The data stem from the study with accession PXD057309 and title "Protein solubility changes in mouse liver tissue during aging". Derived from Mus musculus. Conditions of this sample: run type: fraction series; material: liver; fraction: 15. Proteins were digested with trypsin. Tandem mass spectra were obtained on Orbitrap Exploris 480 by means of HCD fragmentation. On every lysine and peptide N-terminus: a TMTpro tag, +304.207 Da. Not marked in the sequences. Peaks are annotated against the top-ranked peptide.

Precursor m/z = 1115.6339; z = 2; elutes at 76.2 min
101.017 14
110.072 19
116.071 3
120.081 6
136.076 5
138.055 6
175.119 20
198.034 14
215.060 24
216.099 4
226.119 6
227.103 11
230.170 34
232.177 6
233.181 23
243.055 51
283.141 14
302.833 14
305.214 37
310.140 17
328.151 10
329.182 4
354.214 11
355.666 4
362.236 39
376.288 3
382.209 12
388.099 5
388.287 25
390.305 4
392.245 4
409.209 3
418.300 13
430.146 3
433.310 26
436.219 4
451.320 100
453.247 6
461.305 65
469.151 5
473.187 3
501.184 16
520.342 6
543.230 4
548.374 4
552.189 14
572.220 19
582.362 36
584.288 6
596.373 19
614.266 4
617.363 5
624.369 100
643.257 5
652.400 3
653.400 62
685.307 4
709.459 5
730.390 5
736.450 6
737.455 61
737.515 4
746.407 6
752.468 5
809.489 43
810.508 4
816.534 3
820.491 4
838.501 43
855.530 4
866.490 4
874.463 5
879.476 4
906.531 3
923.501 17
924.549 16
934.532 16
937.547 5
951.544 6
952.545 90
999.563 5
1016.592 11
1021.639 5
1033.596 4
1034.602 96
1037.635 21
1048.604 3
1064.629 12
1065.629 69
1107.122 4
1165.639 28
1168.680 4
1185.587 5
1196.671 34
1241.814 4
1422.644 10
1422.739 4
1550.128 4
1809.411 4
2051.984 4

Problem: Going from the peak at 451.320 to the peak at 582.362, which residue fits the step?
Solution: The gap amounts to 131.042; the matching residue is methionine (M) at residue mass 131.040.

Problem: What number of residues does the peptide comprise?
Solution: A total of 15 residues.

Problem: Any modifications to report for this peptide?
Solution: Nope.

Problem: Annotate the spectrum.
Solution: 136.076 (imm Y) | 216.099 (int(TN)) | 226.119 (int(PQ)) | 283.141 (int(PQG)) | 305.214 (intact tag) | 329.182 (int(LTN)) | 362.236 (b1) | 382.209 (int(PQGV)) | 433.310 (a2) | 451.320 (y1) | 453.247 (int(PQGVA)) | 461.305 (b2) | 582.362 (y2) | 584.288 (int(PQGVAM)) | 596.373 (a3) | 624.369 (b3) | 653.400 (y3) | 709.459 (a4) | 737.455 (b4) | 752.468 (y4) | 809.489 (y5) | 810.508 (a5) | 820.491 (b5-H2O) | 838.501 (b5) | 924.549 (a6) | 934.532 (b6-H2O) | 937.547 (y6) | 952.545 (b6) | 1034.602 (y7) | 1037.635 (a7) | 1048.604 (b7-NH3) | 1065.629 (b7) | 1107.122 (parent-NH3²⁺) | 1165.639 (y8) | 1168.680 (a8) | 1196.671 (b8)

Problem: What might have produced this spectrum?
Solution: GVYLTNIMPQGVAMK
Probability correct: 0.99
Next best: none close

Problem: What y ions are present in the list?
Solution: y1, y2, y3, y4, y5, y6, y7 and y8.

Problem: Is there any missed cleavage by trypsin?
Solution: Count: 0.